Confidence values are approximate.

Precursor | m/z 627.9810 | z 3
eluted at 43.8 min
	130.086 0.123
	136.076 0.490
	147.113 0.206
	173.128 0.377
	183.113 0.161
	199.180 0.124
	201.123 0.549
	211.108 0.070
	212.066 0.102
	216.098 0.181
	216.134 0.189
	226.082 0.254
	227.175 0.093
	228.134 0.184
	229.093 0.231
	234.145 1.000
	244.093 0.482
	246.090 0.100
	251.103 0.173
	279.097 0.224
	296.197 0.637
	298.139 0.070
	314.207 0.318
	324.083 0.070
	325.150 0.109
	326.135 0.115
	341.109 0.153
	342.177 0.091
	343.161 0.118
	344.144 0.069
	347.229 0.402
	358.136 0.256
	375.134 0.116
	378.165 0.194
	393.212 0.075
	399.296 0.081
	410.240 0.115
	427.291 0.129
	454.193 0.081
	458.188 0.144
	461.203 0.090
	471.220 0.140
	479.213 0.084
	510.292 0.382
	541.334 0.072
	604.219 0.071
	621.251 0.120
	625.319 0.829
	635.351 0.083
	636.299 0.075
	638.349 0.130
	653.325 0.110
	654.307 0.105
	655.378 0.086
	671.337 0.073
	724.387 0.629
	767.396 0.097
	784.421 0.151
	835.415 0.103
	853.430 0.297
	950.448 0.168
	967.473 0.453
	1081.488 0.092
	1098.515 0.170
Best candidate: ISILNNEMNEVDYISK
P(correct): 99%
Next best: nothing close
Molecular formula: C81H132N20O29S
Precursor error: +1.2 ppm
Share of listed intensity explained: 89%
Cleavages seen: 14 of 15
Source protein: Exported protein, putative phage protein (VSAL_I1922, B6EGM7)
Species: Aliivibrio salmonicida
Stretches of unproven order: I1-S2
Assigned peaks:
- 130.086: y1-NH3
- 136.076: immonium Y
- 147.113: y1
- 173.128: a2
- 183.113: b2-H2O
- 199.180: IL-CO internal
- 201.123: b2
- 216.098: NE-CO internal
- 216.134: y2-H2O
- 226.082: NE-H2O internal
- 227.175: IL internal
- 228.134: LN internal
- 229.093: NN internal
- 234.145: y2
- 244.093: NE internal
- 246.090: MN internal
- 251.103: DY-CO internal
- 279.097: DY internal
- 296.197: b3-H2O
- 314.207: b3
- 325.150: NEV-H2O internal
- 326.135: EVD-H2O internal
- 342.177: LNN internal
- 343.161: NEV internal
- 344.144: EVD internal
- 347.229: y3
- 358.136: NNE internal
- 375.134: NEM internal
- 378.165: VDY internal
- 399.296: a4
- 427.291: b4
- 458.188: NEVD internal
- 471.220: LNNE internal
- 479.213: DYIS internal
- 510.292: y4
- 541.334: b5
- 625.319: y5
- 638.349: b6-NH3
- 655.378: b6
- 724.387: y6
- 767.396: b7-NH3
- 784.421: b7
- 835.415: y7-H2O
- 853.430: y7
- 950.448: y8-NH3
- 967.473: y8
- 1081.488: y9-NH3
- 1098.515: y9

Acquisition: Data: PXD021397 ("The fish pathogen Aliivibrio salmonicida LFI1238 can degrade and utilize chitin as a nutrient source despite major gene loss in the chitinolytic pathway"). Source organism: Aliivibrio salmonicida LFI1238. Sample details: strain: LFI1238; medium: minimal medium with 1% beta-chitin as sole carbon source; time: mid-exponential phase. Protease: trypsin. The instrument in this experiment was Q Exactive; ions were fragmented by HCD.